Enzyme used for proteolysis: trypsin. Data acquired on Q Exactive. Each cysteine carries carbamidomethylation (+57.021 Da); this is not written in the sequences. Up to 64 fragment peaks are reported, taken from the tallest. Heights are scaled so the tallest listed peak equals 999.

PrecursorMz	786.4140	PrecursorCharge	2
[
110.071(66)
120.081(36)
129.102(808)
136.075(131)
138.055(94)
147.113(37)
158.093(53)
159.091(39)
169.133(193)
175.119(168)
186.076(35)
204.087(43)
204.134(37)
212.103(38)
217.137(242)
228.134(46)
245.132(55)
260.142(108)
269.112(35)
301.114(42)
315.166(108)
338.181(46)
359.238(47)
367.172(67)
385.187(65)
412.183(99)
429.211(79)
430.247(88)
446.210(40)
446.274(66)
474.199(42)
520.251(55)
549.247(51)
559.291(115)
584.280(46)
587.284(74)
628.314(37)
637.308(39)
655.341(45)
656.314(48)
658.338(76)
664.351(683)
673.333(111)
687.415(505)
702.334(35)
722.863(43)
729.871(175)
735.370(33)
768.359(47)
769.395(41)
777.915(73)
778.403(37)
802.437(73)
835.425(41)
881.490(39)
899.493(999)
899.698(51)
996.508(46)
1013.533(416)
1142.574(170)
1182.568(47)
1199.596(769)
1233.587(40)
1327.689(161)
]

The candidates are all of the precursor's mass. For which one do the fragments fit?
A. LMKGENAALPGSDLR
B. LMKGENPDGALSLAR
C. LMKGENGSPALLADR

B fits best. Matched ions (b and y): 12 for A, 16 for B and 12 for C.

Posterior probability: 0.99
Fragment assignments: 158.093 -> y1-NH3; 175.119 -> y1; 212.103 -> NP internal; 217.137 -> a2; 245.132 -> b2; 260.142 -> MK internal; 301.114 -> GEN internal; 315.166 -> KGE internal; 359.238 -> y3; 429.211 -> KGEN internal; 430.247 -> b4; 446.210 -> MKGE internal; 446.274 -> y4; 559.291 -> b5; 655.341 -> y13-H2O^2; 656.314 -> b6-NH3; 664.351 -> y13^2; 673.333 -> b6; 687.415 -> y7; 729.871 -> y14^2; 802.437 -> y8; 881.490 -> y9-H2O; 899.493 -> y9; 996.508 -> y10-NH3; 1013.533 -> y10; 1142.574 -> y11; 1182.568 -> y12-NH3; 1199.596 -> y12; 1327.689 -> y13